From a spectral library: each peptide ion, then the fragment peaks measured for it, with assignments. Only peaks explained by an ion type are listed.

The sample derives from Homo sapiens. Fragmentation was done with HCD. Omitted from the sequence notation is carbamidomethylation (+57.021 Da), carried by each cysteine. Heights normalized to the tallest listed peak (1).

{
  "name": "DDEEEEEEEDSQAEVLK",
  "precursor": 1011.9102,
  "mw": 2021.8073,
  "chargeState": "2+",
  "mz": [259.092,241.082,231.061,360.103,370.123,147.113,102.055,1147.535,260.196,129.102,889.466,559.344,1276.588,488.308,774.436,203.065,388.137,489.140,245.077,1018.515,342.092,1405.623,231.098,618.193,356.109,130.086,359.263,471.135,374.121],
  "RelativeIntensity": [1.000,0.699,0.589,0.453,0.389,0.374,0.373,0.328,0.321,0.321,0.307,0.303,0.272,0.265,0.262,0.257,0.254,0.251,0.249,0.242,0.239,0.229,0.189,0.184,0.172,0.140,0.104,0.102,0.096],
  "assignment": ["EE internal","EE-H2O internal","b2","b3","EEE-H2O internal","y1","imm. E","y10","y2","y1-H2O","y8","y5","y11","y4","y7","a2","EEE internal","b4","DE internal","y9","b3-H2O","y12","EE-CO internal","b5","DEE-H2O internal","y1-NH3","y3","b4-H2O","DEE internal"]
}
How sure: 0.99

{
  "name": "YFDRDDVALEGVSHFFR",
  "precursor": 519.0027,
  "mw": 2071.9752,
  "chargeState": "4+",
  "mz": [136.076,120.081,693.346,812.320,849.436,469.256,978.478,110.071,175.119,606.314,157.133,283.144,102.055,347.177,502.188,303.661,187.071,480.737,215.139,185.128,322.187,425.222,225.098,911.388,243.133,982.424,159.076],
  "RelativeIntensity": [1.000,0.483,0.407,0.365,0.279,0.252,0.184,0.184,0.176,0.169,0.165,0.163,0.146,0.125,0.123,0.117,0.115,0.115,0.114,0.108,0.098,0.096,0.096,0.094,0.081,0.081,0.067],
  "assignment": ["imm. Y","imm. F","y5","b6","y7","y3","y8","imm. H","y1","y4","AL-CO internal","a2","imm. E","y5^2","DRDD internal","y4^2","EG internal","y8-H2O^2","LE-CO internal","AL internal","y2","y7^2","SH internal","b7","LE internal","b8","EG-CO internal"]
}
How sure: 0.99

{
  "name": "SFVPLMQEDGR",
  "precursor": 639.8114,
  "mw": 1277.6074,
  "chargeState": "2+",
  "mz": [945.445,235.107,207.113,473.226,735.309,183.149,120.081,232.140,211.144,848.390,604.265,334.177,522.760,175.119,1044.507,476.212,587.247,101.071,928.411,347.170,342.185,104.053],
  "RelativeIntensity": [1.000,0.683,0.653,0.364,0.313,0.218,0.204,0.192,0.157,0.156,0.112,0.059,0.058,0.051,0.049,0.046,0.040,0.039,0.036,0.036,0.034,0.031],
  "assignment": ["y8","b2","a2","y8^2","y6","PL-CO internal","imm. F","y2","PL internal","y7","y5","b3","y9^2","y1","y9","y4","y5-NH3","imm. Q","y8-NH3","y3","PLM internal","imm. M"]
}
How sure: 0.99